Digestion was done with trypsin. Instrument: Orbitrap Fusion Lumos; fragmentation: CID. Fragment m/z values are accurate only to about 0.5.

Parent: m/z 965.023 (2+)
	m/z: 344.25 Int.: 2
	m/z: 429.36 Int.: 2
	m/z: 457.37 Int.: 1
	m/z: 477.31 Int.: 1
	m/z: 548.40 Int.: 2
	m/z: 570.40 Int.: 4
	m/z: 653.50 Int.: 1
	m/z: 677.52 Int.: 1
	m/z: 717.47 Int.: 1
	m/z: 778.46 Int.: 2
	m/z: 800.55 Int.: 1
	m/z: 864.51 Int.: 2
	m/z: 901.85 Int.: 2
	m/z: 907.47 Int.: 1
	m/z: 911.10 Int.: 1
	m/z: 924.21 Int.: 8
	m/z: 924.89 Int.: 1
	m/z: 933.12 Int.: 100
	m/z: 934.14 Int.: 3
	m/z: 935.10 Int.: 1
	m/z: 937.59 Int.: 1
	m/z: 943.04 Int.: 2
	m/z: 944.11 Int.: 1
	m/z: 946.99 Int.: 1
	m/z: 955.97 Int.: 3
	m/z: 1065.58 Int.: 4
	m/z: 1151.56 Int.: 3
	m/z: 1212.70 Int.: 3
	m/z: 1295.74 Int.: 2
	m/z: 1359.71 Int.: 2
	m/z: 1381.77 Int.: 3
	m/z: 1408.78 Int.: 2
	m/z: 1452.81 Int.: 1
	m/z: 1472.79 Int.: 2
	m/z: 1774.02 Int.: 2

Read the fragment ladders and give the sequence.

The precursor m/z of 965.023 at charge 2+ translates to a neutral mass of 1928.031 Da.

From a start of water plus a proton (19.018), the y ions read from the C-terminal end:
y2 477.31: +458.29 = possibly K(+229.16) + T
y3 548.40: +71.09 = A
y4 677.52: +129.12 = E
y5 778.46: +100.94 = T
y? 1065.58: +287.12 = possibly M + R, or T + W
y? 1212.70: +147.12 = F
y? 1359.71: +147.01 = maybe F, or M(+15.99)
y? 1472.79: +113.08 = L/I
Final y -> MH+: 456.25 = possibly A + R, or L/I + N, or Q + V, after taking off the terminal +229.16

b-ion series, N-terminus onward, starting at 1.007 (a proton):
b1 344.25: +343.24 = N with the terminal +229.16
b3 570.40: +226.15 = possibly E + P, or L/I + L/I
b4 717.47: +147.07 = maybe F, or M(+15.99)
b5 864.51: +147.04 = F
b? 1151.56: +287.05 = possibly M + R, or T + W
b? 1381.77: +230.21 = possibly D + D, or E + T, or M + V
b? 1452.81: +71.04 = A
Step from the last b ion to MH+ less water: 458.22 = possibly K(+229.16) + T

From b 344.25, y 1472.79 and the neutral mass: 113.01 = L/I

Putting the steps together: [TMT6plex]-NLL<147.07>F<287.05>TEA<458.29>. This is not a full sequence. Mass does not tell L from I, so L stands for either.

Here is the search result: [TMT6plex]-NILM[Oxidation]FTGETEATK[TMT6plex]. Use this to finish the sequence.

147.07 = M[Oxidation] (calculated 147.035)
287.05 = TGE (calculated 287.112)
458.29 = TK[TMT6plex] (calculated 458.306)
Total: 1928.033 Da calculated, 1928.031 Da from the precursor.

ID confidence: very high
Fragment assignments: [(570.40, "b3+"), (1065.58, "y8+"), (1151.56, "b8+"), (1212.70, "y9+"), (955.97, "precursor-H2O++"), (1381.77, "b10+"), (1359.71, "y10+"), (1472.79, "y11+"), (548.40, "y3+"), (864.51, "b5+"), (778.46, "y5+"), (429.36, "a2+"), (344.25, "b1+"), (717.47, "b4+"), (477.31, "y2+"), (677.52, "y4+"), (1452.81, "b11+")]